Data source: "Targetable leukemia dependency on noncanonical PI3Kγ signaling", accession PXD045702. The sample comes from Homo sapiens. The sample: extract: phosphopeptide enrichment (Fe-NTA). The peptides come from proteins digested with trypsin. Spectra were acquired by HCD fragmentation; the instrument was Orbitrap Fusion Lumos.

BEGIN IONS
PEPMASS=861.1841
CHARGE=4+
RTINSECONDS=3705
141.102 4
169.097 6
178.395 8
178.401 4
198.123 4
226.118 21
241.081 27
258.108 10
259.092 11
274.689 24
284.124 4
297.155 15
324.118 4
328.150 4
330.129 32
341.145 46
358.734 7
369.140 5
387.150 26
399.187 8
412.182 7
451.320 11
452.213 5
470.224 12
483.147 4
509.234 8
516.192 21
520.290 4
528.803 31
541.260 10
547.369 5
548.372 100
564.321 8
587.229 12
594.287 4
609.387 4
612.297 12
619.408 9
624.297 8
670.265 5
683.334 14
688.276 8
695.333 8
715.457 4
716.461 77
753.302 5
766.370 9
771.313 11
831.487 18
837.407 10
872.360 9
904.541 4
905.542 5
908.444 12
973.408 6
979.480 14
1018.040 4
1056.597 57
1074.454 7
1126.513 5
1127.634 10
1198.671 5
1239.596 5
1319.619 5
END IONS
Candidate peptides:
  (ac)-SEAGEATTTTTTTLPQAPTEAAAAAPQDPAPK(tmtpro)	probable, 90%
PTMs: acetylation on the N-terminus and a TMTpro tag on K32; Formula: C140[13C]7H238N36[15N]2O56; Error: -1.3 ppm; Matched intensity: 83%; Bond coverage: 15 of 31; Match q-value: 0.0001; Protein's organism: Homo sapiens; Neutral mass: 3440.707 Da; Stretches of unproven order: S1-E2, T8-L14, P15-A23, P26-Q27
Ion assignments: 141.102: internal AP-CO; 169.097: internal AP; 198.123: internal PQ-CO; 226.118: internal PQ; 241.081: b2-H2O+; 258.108: internal EAG; 259.092: b2+; 274.689: y2++; 284.124: internal DPA; 297.155: internal PQA; 328.150: internal PTE; 330.129: b3+; 341.145: internal PQD; 358.734: y4++; 369.140: b4-H2O+; 387.150: b4+; 399.187: internal APTE; 412.182: internal APQD; 451.320: y1+; 470.224: internal PTEAA; 509.234: internal PQDPA; 516.192: b5+; 520.290: y7-NH3++; 528.803: y7++; 541.260: internal PTEAAA; 548.372: y2+; 564.321: y8++; 587.229: b6+; 619.408: y3+; 624.297: internal PQAPTE; 670.265: b7-H2O+; 688.276: b7+; 716.461: y4+; 771.313: b8-H2O+; 831.487: y5+; 872.360: b9-H2O+; 973.408: b10-H2O+; 1018.040: y18++; 1056.597: y7+; 1074.454: b11-H2O+; 1127.634: y8+; 1198.671: y9+